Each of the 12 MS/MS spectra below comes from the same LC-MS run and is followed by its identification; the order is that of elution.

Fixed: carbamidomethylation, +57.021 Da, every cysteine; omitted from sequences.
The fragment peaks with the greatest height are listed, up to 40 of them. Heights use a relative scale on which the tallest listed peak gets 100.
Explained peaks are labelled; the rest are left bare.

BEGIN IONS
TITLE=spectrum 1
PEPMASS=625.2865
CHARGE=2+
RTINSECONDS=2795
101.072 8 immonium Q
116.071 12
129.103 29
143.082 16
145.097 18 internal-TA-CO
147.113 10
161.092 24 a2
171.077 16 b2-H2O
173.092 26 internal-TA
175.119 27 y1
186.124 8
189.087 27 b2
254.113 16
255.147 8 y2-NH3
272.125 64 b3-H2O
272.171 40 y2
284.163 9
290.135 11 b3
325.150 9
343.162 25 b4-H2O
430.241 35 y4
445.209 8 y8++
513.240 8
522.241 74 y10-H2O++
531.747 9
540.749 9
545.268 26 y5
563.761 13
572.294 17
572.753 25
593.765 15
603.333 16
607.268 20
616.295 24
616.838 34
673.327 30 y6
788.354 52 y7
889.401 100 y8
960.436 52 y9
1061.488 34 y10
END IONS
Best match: STTATDQDGTPR 99%

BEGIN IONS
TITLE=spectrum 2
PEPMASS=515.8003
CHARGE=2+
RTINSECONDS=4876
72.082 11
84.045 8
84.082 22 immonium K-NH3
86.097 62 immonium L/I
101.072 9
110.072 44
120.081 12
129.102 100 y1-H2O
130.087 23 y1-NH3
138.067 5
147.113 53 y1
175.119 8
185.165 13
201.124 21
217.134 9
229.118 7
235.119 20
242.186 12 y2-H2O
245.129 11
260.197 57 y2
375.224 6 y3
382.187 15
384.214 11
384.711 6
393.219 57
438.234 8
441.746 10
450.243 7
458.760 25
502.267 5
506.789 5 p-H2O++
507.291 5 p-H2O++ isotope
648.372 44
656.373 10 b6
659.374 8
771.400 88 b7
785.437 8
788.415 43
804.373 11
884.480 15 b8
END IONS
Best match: RLGTIDDIK 90%

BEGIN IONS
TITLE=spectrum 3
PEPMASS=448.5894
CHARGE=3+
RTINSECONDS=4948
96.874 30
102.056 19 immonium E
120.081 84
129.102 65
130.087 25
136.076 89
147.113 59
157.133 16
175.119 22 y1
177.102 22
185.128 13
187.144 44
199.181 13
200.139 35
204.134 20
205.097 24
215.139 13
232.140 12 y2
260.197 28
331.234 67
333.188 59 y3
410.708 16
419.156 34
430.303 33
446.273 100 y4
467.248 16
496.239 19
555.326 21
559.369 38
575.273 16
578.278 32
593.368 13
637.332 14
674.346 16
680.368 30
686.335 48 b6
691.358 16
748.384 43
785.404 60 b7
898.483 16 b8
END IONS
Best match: KPTETEVIITGR 99%

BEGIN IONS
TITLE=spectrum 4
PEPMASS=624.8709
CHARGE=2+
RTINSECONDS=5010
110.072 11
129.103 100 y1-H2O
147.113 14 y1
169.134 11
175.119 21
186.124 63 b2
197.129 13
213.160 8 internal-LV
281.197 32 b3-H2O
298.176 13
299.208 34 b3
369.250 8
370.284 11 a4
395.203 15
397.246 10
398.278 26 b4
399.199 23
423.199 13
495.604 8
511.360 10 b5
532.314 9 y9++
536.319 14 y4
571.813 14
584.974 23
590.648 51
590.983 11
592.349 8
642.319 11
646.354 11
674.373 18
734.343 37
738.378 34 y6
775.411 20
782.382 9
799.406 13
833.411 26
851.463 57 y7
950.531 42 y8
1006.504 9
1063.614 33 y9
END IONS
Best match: GKLVLSDFNKK 99%

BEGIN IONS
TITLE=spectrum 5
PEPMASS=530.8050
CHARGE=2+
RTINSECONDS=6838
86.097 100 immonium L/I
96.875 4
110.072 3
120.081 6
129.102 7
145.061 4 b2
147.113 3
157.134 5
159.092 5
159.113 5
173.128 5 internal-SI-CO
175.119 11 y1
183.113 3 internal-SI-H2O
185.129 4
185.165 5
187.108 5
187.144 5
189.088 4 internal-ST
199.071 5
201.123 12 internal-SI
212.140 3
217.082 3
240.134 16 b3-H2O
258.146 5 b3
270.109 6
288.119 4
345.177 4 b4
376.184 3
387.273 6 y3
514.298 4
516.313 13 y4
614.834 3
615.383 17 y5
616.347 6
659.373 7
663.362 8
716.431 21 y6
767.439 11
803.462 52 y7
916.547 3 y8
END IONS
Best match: GSISTVELVR 99%

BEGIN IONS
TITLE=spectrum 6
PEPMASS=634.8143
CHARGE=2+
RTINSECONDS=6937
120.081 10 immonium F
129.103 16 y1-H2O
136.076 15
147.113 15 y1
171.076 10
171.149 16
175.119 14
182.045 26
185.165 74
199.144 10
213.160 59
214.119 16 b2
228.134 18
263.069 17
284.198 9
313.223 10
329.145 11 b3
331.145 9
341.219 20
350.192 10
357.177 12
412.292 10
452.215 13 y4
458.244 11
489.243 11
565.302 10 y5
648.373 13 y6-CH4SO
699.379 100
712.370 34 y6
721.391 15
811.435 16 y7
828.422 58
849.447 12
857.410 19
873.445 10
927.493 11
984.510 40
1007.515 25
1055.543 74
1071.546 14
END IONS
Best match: VNDEVFLAM[Oxidation]SK 90%
Likely also present: VLAGVEPLGAGER/2 at m/z 634.36, with y1 175.12, b2 213.16, b3 284.20, b4 341.22, y5 489.24, y7 699.38, y8 828.42, y9 927.49, y10 984.51, y11 1055.54

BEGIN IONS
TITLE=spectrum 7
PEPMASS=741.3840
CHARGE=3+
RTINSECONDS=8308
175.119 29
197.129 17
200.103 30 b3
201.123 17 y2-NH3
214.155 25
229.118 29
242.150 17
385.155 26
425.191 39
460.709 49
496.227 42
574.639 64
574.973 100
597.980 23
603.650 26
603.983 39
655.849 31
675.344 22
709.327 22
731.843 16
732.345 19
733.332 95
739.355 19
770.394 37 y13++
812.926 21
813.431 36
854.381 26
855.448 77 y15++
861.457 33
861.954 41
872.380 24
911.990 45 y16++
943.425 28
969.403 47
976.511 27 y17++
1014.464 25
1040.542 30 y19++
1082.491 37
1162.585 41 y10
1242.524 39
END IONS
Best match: AAGAELGITYLPDDKGRFEAK 90%
Likely also present: QLCLDDCYQIR/2 at m/z 742.34, with y1 175.12, b2 242.15, y5 739.36, y6 854.38, y8 1082.49, y9 1242.52

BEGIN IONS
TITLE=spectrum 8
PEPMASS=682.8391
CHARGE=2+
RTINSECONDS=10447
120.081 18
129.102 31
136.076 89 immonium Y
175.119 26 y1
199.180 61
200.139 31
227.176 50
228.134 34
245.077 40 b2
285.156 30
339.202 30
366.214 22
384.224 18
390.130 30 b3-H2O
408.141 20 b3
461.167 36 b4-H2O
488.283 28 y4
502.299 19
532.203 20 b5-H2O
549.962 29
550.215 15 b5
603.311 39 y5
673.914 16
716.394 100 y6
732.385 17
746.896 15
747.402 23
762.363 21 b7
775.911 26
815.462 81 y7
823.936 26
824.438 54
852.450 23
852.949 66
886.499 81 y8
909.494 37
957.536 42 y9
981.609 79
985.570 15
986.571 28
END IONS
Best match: EDYAAVLDLAER 99%

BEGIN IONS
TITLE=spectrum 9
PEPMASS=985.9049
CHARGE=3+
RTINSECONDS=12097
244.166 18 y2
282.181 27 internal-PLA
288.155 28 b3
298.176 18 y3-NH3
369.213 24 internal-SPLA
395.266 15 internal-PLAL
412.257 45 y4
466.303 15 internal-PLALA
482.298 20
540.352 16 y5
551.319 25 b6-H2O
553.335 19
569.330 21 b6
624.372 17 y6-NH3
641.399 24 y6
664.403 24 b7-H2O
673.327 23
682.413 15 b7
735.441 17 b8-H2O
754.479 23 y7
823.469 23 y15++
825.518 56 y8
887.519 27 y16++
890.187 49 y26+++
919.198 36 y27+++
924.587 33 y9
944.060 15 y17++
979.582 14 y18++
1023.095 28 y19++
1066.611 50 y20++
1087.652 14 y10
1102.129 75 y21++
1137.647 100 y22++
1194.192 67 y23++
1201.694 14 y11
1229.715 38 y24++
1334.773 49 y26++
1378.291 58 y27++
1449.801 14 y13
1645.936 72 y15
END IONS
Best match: TVSPLALAASSAIKPVTFNYVALTKPAPK 99%

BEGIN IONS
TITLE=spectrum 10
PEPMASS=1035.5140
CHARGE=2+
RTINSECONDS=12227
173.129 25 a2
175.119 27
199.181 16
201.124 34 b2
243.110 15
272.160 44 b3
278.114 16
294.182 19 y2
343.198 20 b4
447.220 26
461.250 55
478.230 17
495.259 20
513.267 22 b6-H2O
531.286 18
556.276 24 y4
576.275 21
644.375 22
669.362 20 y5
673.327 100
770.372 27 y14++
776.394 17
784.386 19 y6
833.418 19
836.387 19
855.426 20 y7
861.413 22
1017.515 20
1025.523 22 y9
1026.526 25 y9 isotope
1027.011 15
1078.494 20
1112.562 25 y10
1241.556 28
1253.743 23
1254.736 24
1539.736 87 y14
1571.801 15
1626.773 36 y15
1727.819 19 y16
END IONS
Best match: TVAATSPDNTSGLADIFDFK 90%

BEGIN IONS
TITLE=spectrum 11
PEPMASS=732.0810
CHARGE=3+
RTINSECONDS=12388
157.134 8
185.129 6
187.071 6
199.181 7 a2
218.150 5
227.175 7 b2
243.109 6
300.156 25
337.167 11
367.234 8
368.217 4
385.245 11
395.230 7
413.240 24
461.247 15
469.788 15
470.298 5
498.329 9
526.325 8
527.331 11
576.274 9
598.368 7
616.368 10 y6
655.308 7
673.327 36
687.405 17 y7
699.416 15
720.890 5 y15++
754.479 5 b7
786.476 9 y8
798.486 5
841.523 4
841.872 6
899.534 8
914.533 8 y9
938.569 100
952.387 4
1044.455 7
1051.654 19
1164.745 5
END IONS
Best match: ILATLLEPDAGSVQVAGIDALK 90%
Likely also present: EGLILPPLSVIGAGK/2 at m/z 732.45, with b2 187.07, b3 300.16, b4 413.24, b5 526.33, y10 938.57, y11 1051.65, y12 1164.75

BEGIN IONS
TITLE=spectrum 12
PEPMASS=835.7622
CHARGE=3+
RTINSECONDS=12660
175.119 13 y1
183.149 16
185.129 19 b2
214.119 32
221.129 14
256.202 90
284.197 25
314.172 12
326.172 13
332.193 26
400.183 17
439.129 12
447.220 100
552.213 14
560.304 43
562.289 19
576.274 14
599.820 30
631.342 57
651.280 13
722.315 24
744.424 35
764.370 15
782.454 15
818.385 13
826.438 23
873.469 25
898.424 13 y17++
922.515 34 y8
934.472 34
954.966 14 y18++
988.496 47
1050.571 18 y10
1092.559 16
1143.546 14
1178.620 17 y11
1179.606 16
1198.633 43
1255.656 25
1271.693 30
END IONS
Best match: ALLEAVINDADAMQGAPELSIAHR 90%

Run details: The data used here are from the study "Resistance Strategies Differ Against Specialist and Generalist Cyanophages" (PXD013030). Recorded for this sample: organism: Synechococcus; treatment: cyanophage infection. The proteins had been digested by trypsin. Instrument and fragmentation method: Q Exactive, HCD.